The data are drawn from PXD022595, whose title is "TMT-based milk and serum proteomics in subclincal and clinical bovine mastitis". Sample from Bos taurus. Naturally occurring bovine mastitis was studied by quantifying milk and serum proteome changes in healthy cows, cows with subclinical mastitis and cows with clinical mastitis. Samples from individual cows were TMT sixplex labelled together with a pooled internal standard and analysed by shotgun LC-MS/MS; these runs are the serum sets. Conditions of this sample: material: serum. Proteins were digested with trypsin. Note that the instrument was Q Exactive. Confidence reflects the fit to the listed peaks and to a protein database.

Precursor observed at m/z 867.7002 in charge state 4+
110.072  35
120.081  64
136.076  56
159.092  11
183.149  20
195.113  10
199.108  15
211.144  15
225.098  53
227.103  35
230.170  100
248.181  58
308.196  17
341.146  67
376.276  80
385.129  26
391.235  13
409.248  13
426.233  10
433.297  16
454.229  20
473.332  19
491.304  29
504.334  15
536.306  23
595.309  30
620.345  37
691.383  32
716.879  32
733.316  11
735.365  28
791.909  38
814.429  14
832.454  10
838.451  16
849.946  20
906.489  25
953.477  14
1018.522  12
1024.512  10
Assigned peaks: 376.276 [y1+]; 491.304 [y2+]; 620.345 [y3+]; 691.383 [y4+]; 838.451 [y5+]; 953.477 [y6+]; 1024.512 [y7+]; 716.879 [y11++]; 225.098 [b2+]; 385.129 [b3+]; 735.365 [b11++]; 791.909 [b12++]; 1018.522 [b16++]; 183.149 [internal IP-CO]; 195.113 [internal PP]; 199.108 [internal PE-CO]; 211.144 [internal IP]; 227.103 [internal PE]; 308.196 [internal LPP]; 341.146 [internal PEN]; 409.248 [internal PPLT]; 454.229 [internal IPEN]; 595.309 [internal PPLTAD]; 110.072 [H immonium]; 120.081 [F immonium]; 230.170 [whole tag]
Best candidate: SHC(+57.02)IAEVEK(+229.16)DAIPENLPPLTADFAEDK(+229.16)
Match probability: 0.90
PTMs: carbamidomethylation on C3, a TMT 6/10/11-plex tag on K9 and a TMT 6/10/11-plex tag on K27 | Share of listed intensity explained: 74% | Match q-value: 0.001 | Protein: Albumin (ALB, P02769) | Residues: 310-336 | Observed mass: 3466.772 Da | Stretches of unproven order: S1-H2, I4-A11, P13-L16, P17-T20